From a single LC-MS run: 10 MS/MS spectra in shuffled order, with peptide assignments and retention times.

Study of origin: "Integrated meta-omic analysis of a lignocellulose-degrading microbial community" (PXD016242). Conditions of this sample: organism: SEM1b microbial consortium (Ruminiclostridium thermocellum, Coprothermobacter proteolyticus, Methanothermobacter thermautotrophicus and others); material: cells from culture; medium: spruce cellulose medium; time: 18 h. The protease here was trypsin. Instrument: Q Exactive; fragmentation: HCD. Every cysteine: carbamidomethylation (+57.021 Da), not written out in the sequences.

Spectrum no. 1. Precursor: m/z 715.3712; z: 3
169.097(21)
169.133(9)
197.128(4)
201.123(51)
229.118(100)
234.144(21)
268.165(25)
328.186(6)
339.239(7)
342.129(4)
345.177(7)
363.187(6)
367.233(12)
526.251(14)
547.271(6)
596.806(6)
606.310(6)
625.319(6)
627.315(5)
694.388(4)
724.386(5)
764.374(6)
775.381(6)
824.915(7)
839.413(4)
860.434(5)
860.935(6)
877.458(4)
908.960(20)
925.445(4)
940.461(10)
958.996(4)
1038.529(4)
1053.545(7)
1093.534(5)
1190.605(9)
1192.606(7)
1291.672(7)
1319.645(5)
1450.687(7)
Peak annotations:
229.118	b2+
201.123	a2+
268.165	internal VPA
234.144	y2+
169.097	internal PA
908.960	y16++
526.251	y4+
367.233	internal VPAV
940.461	y8+
1190.605	y10+
169.133	internal VP-CO
1450.687	y12+
1053.545	y9+
824.915	y14++
345.177	y3-H2O+
328.186	b3+
363.187	y3+
775.381	y13++
606.310	y16+++
860.935	y15++ M+1
625.319	y5+
1319.645	y11+
627.315	internal PAVVME
724.386	y6+
860.434	y15++
197.128	internal VP
839.413	y7+
Sequence: VEVPAVVMEHLTDVVYESK
Probability: 99%
Alternative assignments: none close
RT (min): 40.5

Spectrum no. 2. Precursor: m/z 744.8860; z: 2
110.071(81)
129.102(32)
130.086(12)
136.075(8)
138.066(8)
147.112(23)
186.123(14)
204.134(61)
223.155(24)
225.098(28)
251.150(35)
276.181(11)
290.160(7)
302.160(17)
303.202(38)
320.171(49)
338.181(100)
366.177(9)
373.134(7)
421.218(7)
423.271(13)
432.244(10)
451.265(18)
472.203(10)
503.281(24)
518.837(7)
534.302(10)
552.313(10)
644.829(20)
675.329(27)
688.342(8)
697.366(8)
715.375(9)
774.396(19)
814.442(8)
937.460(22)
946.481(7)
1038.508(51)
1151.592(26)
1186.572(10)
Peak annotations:
338.181	b3+
110.071	imm(H)
204.134	y2+
1038.508	y10+
320.171	b3-H2O+
303.202	y3+
251.150	internal HL
129.102	y1-H2O+
225.098	internal SH
675.329	y7+
1151.592	y11+
223.155	internal HL-CO
503.281	y5+
147.112	y1+
937.460	y9+
644.829	y12++
774.396	y8+
451.265	b4+
186.123	y2-H2O+
423.271	a4+
130.086	y1-NH3+
534.302	b5-H2O+
552.313	b5+
432.244	y4+
1186.572	b11+
715.375	b6+
688.342	y13++
697.366	b6-H2O+
814.442	b7+
136.075	imm(Y)
373.134	internal GDAE
Sequence: ISHLTYVGDAEVGK
Probability: 99%
Alternative assignments: none close
RT (min): 13.6

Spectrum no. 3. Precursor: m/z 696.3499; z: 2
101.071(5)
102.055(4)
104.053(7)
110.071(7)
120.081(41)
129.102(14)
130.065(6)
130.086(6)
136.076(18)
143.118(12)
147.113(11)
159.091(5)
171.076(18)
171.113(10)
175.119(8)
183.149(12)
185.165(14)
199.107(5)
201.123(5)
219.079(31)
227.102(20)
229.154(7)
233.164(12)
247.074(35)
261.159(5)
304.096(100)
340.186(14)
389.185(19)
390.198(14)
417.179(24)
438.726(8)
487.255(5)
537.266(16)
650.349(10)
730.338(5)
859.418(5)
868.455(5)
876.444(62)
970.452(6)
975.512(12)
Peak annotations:
304.096	b3+
876.444	y7+
120.081	imm(F)
247.074	b2+
219.079	a2+
417.179	b4+
227.102	internal PE
389.185	a4+
537.266	y4+
129.102	y1-H2O+
340.186	internal PEI
390.198	y3+
143.118	internal GL-CO
975.512	y8+
233.164	internal IF-CO
147.113	y1+
650.349	y5+
171.113	internal GL
438.726	y7++
104.053	imm(M)
130.086	y1-NH3+
199.107	internal PE-CO
730.338	internal PEIFNE
261.159	internal IF
859.418	y7-NH3+
487.255	internal PEIF
102.055	imm(E)
Sequence: DMGLVPEIFNEK
Probability: 99%
Alternative assignments: none close
RT (min): 42.2

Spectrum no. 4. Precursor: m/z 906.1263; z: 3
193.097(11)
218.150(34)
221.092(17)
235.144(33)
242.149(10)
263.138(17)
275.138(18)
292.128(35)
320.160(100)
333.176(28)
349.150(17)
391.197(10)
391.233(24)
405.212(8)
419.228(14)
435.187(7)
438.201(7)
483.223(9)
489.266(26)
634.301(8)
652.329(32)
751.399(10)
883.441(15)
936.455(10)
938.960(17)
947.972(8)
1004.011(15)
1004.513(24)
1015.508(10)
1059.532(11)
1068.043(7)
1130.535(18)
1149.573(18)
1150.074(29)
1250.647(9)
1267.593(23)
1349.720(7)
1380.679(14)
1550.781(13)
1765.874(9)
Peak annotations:
320.160	b3+
292.128	internal YQ
218.150	y2+
235.144	internal YV-CO
652.329	y6+
1150.074	y20++ M+1
333.176	y3+
489.266	y5+
391.233	a4+
1004.513	y18++ M+1
1267.593	y11+
1149.573	y20++
1130.535	y10+
221.092	internal GY
263.138	internal YV
938.960	y17-NH3++
1004.011	y18++
883.441	y16++
419.228	b4+
1380.679	y12+
1550.781	y14+
193.097	internal GY-CO
1059.532	y19-NH3++
1015.508	y9+
751.399	y7+
391.197	internal VYQ
242.149	internal QL
483.223	internal GYVY
1765.874	y16+
405.212	internal YQL
634.301	y11++
435.187	internal YGVD
1068.043	y19++
Sequence: VGYVYQLQSQGLLHDTYVYGVDAK
Probability: 99%
Alternative assignments: none close
RT (min): 32.6

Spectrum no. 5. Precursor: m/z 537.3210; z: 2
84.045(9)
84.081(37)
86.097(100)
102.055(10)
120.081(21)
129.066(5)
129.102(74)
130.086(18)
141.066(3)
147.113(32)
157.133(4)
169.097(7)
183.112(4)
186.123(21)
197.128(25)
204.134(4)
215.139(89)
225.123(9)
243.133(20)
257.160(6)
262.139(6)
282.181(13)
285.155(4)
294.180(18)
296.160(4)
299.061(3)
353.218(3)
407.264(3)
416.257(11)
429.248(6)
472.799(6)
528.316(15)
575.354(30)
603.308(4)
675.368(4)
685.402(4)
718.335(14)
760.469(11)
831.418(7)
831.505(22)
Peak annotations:
86.097	imm(L/I)
215.139	a2+
129.102	y1-H2O+
84.081	imm(K-NH3)
147.113	y1+
575.354	y5+
831.505	y8+
186.123	internal GK
120.081	imm(F)
243.133	b2+
130.086	y1-NH3+
294.180	y2+
528.316	parent-H2O++
282.181	internal PAL
760.469	y7+
416.257	y8++
102.055	a1+
225.123	b2-H2O+
84.045	imm(E-H2O)
169.097	internal PA
429.248	internal PALF
257.160	internal AGK
472.799	y9++
129.066	internal AG
296.160	b3-H2O+
407.264	y3+
Sequence: ELAGKPALFK
Probability: 99%
Alternative assignments: none close
RT (min): 14.0

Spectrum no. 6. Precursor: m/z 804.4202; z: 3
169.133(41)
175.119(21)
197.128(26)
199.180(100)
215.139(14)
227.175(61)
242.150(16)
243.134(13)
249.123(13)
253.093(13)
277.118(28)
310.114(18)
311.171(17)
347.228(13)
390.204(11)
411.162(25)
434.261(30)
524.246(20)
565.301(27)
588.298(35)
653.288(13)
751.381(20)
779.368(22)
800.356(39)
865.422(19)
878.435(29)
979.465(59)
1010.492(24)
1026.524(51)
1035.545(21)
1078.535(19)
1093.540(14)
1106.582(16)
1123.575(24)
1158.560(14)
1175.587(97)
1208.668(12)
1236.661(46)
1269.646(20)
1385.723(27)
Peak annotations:
199.180	a2+
1175.587	y10+
227.175	b2+
979.465	y8+
1026.524	b9+
1236.661	b11+
169.133	internal PV-CO
588.298	y10++
434.261	y4+
277.118	internal FE
1385.723	y12+
565.301	y5+
197.128	internal PV
411.162	internal TGHD
1123.575	b10+
1010.492	y18-H2O++
751.381	y6+
1078.535	y9+
865.422	y7+
310.114	internal GHD
311.171	internal PVN
215.139	internal LT
1158.560	y10-NH3+
347.228	y3+
243.134	internal EL
253.093	internal HD
249.123	internal FE-CO
1208.668	a11+
390.204	internal LFE
Sequence: LLFELTGHDPLPVNNWMSSLK
Probability: 99%
Alternative assignments: none close
RT (min): 47.2

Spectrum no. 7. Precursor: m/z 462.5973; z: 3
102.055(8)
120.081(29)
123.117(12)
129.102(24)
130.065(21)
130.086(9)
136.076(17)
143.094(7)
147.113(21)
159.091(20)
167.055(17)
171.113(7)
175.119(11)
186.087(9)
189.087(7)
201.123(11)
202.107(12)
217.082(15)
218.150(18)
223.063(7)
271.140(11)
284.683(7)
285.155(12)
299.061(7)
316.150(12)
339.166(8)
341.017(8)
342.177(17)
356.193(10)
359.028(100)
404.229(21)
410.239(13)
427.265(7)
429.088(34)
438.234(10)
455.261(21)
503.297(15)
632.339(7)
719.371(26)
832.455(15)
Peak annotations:
719.371	y6+
129.102	y1-H2O+
404.229	y3+
147.113	y1+
455.261	b5+
159.091	imm(W)
218.150	y2+
342.177	internal GVNA
832.455	y7+
503.297	y4+
316.150	internal SEV
285.155	internal VNA
271.140	internal GVN
201.123	y2-NH3+
438.234	b5-NH3+
130.086	y1-NH3+
102.055	imm(E)
632.339	y5+
171.113	b2+
427.265	a5+
Sequence: LGVNAVLSEVWAK
Probability: 99%
Alternative assignments: none close
RT (min): 37.2

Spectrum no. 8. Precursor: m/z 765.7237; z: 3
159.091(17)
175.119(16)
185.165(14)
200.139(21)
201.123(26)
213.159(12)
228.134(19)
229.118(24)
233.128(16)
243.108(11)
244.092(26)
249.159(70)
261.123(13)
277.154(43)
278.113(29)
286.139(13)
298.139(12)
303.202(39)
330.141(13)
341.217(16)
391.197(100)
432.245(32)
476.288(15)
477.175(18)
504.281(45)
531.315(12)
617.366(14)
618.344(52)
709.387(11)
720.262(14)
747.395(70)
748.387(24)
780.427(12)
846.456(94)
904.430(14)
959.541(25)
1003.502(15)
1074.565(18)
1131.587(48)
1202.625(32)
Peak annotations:
391.197	b3+
846.456	y8+
747.395	y7+
249.159	a2+
618.344	y6+
1131.587	y11+
504.281	b4+
277.154	b2+
303.202	y3+
1202.625	y12+
432.245	y4+
278.113	internal YN
244.092	internal AGD
201.123	internal LS
959.541	y9+
229.118	internal DI
200.139	internal NL-CO
228.134	internal NL
1074.565	y10+
477.175	internal SNQM[Oxidation]
341.217	internal NLL
476.288	a4+
617.366	b5+
185.165	internal IV-CO
330.141	internal SNQ
286.139	internal GDI
531.315	y5+
213.159	internal IV
243.108	internal NQ
Sequence: IYNLLSNQM[Oxidation]AGDIVESVEGVK
Probability: 99%
Alternative assignments: none close
RT (min): 39.8

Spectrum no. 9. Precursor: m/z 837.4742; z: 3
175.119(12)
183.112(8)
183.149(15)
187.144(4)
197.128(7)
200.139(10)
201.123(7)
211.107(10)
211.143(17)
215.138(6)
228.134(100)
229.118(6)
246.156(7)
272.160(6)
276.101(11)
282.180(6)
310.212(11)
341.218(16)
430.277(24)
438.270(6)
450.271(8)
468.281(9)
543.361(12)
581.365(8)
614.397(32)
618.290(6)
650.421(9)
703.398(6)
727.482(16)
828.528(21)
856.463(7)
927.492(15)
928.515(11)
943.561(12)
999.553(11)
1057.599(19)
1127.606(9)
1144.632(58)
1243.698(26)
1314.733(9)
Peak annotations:
228.134	b2+
1144.632	y11+
614.397	y6+
1243.698	y12+
430.277	y4+
828.528	y8+
1057.599	y10+
211.143	internal IP
341.218	b3+
727.482	y7+
183.149	internal IP-CO
175.119	y1+
943.561	y9+
543.361	y5+
310.212	internal PIV
211.107	b2-NH3+
200.139	a2+
468.281	internal PIVSA
650.421	b6+
1127.606	y11-NH3+
581.365	internal PIVSAI
246.156	y2+
197.128	internal TL-H2O
215.138	internal TL
438.270	b4+
272.160	internal SAI
187.144	internal TL-CO
Sequence: LNIPIVSAIMQSVSNDTLAIALAR
Probability: 99%
Alternative assignments: none close
RT (min): 72.6

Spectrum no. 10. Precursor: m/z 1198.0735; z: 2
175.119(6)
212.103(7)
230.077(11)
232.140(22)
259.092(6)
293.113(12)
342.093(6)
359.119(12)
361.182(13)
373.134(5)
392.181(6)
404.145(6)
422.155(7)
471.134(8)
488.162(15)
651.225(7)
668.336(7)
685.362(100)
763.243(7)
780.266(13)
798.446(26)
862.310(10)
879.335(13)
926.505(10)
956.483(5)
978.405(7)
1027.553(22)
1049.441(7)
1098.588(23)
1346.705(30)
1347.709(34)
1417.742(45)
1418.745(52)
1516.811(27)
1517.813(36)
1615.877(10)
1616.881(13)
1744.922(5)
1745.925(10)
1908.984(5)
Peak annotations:
685.362	y6+
1418.745	y13+ M+1
1417.742	y13+
1517.813	y14+ M+1
1347.709	y12+ M+1
1346.705	y12+
1516.811	y14+
798.446	y7+
1098.588	y10+
232.140	y2+
1027.553	y9+
488.162	b4+
780.266	b6+
361.182	y3+
879.335	b7+
1616.881	y15+ M+1
359.119	b3+
293.113	internal EY
230.077	b2+
926.505	y8+
1615.877	y15+
862.310	b7-NH3+
1745.925	y16+ M+1
471.134	b4-NH3+
668.336	y6-NH3+
763.243	b6-NH3+
651.225	b5+
212.103	internal PN
422.155	internal EEY
1049.441	b9+
978.405	b8+
175.119	y1+
392.181	internal YEV
404.145	internal EEY-H2O
259.092	internal EE
342.093	b3-NH3+
373.134	internal NEE
1744.922	y16+
Sequence: DNEEYEVVAFTATQIPNIEGR
Probability: 99%
Alternative assignments: none close
RT (min): 48.6